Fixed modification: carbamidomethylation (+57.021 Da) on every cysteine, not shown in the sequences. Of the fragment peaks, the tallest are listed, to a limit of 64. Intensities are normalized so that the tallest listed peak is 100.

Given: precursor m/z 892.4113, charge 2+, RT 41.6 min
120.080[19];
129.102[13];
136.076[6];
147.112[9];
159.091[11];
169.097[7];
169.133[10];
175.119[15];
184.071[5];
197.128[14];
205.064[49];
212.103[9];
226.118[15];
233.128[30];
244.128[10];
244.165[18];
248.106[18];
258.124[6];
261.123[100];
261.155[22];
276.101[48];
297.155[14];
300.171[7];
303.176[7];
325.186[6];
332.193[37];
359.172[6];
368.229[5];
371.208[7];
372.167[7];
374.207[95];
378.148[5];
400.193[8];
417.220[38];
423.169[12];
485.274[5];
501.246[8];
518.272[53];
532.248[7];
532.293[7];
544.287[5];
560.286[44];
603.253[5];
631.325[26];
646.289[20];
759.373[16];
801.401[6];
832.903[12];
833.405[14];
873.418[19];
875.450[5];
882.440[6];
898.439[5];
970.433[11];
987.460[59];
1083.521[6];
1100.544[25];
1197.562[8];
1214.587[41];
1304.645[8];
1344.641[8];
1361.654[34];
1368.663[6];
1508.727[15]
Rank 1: M(+15.99)GAFFNINNLNDNQR (confidence 0.99)
Modifications: oxidation on M1 | Elemental formula: C75H114N24O25S | Mass error: -1.5 ppm | Share of listed intensity explained: 42% | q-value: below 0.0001 | Neutral mass: 1782.808 Da | Order not fixed by the main ion series: M1-G2
What each peak is: 120.08 is imm(F), 175.12 is y1, 205.06 is b2, 212.10 is b3-CH4SO, 248.11 is a3, 276.10 is b3, 303.18 is y2, 359.17 is b4-CH4SO, 400.19 is y3-NH3, 417.22 is y3, 423.17 is b4, 532.25 is y4, 646.29 is y5, 759.37 is y6, 873.42 is y7, 970.43 is y8-NH3, 987.46 is y8, 1083.52 is y9-NH3, 1100.54 is y9, 1197.56 is y10-NH3, 1214.59 is y10, 1361.65 is y11, 1508.73 is y12

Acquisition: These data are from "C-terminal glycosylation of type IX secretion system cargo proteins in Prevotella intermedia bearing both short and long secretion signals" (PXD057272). The sample was prepared from Prevotella intermedia ATCC 25611 = DSM 20706. Sample conditions: strain: ATCC 25611; medium: brain-heart infusion and tryptic soy broth with hemin, vitamin K and cysteine; time: 24 h growth. Enzymatic digestion was performed using trypsin. The spectra were recorded on Orbitrap Fusion Lumos.